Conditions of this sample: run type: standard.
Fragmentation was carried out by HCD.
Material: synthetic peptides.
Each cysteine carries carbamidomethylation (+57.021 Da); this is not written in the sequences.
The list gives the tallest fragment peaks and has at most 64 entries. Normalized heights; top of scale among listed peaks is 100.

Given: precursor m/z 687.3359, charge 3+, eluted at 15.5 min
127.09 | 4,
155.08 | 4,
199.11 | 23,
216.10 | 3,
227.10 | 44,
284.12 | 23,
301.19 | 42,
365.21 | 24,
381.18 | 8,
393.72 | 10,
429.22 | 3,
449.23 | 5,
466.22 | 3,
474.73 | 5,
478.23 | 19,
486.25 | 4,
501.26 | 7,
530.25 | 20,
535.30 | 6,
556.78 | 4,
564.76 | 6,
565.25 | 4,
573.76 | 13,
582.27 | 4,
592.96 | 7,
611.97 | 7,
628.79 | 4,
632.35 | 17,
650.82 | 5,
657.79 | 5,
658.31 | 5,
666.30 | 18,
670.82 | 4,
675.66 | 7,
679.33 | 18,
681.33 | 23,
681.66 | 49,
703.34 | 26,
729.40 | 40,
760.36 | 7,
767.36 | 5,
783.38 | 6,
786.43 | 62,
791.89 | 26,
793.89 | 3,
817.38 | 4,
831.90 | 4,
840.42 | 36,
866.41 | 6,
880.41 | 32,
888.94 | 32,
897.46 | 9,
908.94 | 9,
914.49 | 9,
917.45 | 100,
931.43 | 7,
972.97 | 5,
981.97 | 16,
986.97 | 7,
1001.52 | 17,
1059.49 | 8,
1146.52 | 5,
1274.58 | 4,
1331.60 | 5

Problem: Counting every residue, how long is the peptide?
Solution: 21 residues in total.

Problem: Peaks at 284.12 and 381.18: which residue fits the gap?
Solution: Subtraction gives 97.06, which matches the residue mass of proline (P) (97.05).

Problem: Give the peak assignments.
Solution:
| m/z | ion |
|---|---|
| 301.19 | y3+ |
| 535.30 | y5+ |
| 632.35 | y6+ |
| 729.40 | y7+ |
| 365.21 | y7++ |
| 786.43 | y8+ |
| 393.72 | y8++ |
| 914.49 | y9+ |
| 1001.52 | y10+ |
| 501.26 | y10++ |
| 650.82 | y13++ |
| 679.33 | y14++ |
| 791.89 | y16++ |
| 840.42 | y17++ |
| 888.94 | y18++ |
| 592.96 | y18+++ |
| 917.45 | y19++ |
| 611.97 | y19+++ |
| 981.97 | y20++ |
| 227.10 | b2+ |
| 284.12 | b3+ |
| 381.18 | b4+ |
| 478.23 | b5+ |
| 703.34 | b7+ |
| 760.36 | b8+ |
| 817.38 | b9+ |
| 931.43 | b10+ |
| 1059.49 | b11+ |
| 1146.52 | b12+ |
| 1274.58 | b13+ |
| 1331.60 | b14+ |
| 880.41 | b18++ |
| 897.46 | y9-NH3+ |
| 449.23 | y9-NH3++ |
| 556.78 | y11-NH3++ |
| 670.82 | y14-NH3++ |
| 783.38 | y16-NH3++ |
| 831.90 | y17-NH3++ |
| 908.94 | y19-NH3++ |
| 972.97 | y20-H2O++ |
| 199.11 | a2+ |
| 681.33 | precursor-H2O+++ |
| 681.66 | precursor-NH3+++ |
| 127.09 | GP-CO internal |
| 155.08 | GP internal |
| 216.10 | QS internal |
| 429.22 | PPPH internal |
| 486.25 | PPHPG internal |
| 582.27 | PQGGNQ internal |

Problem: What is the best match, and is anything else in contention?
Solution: PEGPPPQGGNQSQGPPPHPGK [99%]